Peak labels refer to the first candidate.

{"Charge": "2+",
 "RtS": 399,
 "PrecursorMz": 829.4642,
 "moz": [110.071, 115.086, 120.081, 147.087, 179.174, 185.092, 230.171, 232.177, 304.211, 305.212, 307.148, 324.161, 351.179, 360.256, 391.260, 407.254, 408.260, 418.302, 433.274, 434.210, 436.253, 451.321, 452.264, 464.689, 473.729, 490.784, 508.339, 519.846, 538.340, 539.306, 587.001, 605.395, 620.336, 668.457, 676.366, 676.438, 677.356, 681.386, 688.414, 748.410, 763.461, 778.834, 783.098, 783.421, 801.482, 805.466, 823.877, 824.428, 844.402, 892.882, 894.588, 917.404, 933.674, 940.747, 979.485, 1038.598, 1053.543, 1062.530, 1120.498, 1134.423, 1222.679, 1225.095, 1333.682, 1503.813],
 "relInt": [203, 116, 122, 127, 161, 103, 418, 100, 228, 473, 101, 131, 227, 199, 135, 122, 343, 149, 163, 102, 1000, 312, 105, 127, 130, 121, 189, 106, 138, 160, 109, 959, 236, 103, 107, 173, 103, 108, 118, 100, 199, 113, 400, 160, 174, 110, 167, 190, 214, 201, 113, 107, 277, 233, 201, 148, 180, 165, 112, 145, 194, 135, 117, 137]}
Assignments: 451.321 is y1 +K[TMTpro], 508.339 is y2 +G, 605.395 is y3 +P, 676.438 is y4 +A, 763.461 is y5 +S, 1038.598 is y8 +FGA, 1222.679 is y10 +PS, 436.253 is b1 +[TMTpro]-M, 620.336 is b3 +PS, 824.428 is b5 +FG, 1053.543 is b8 +ASA, 408.260 is a1, 120.081 is imm F, 305.212 is whole tag
Peptide: [TMTpro]-MPSFGASAPGK[TMTpro] (prob. 99%)
Modified residues: a TMTpro tag on the N-terminus and a TMTpro tag on K11
Error: -1.0 ppm
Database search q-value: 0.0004
Source protein: Protein AHNAK2 (AHNAK2, Q8IVF2)
Protein positions: 1170-1180
Organism: Homo sapiens
Observed mass: 1656.914 Da

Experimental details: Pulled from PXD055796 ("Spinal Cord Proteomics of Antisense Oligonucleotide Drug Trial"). The sample comes from Homo sapiens. Sample conditions: run type: fraction series; material: spinal cord tissue; extract: high-pH reversed-phase peptide fraction; fraction: 23. The protease here was trypsin. MS/MS on Orbitrap Astral, fragmentation by HCD.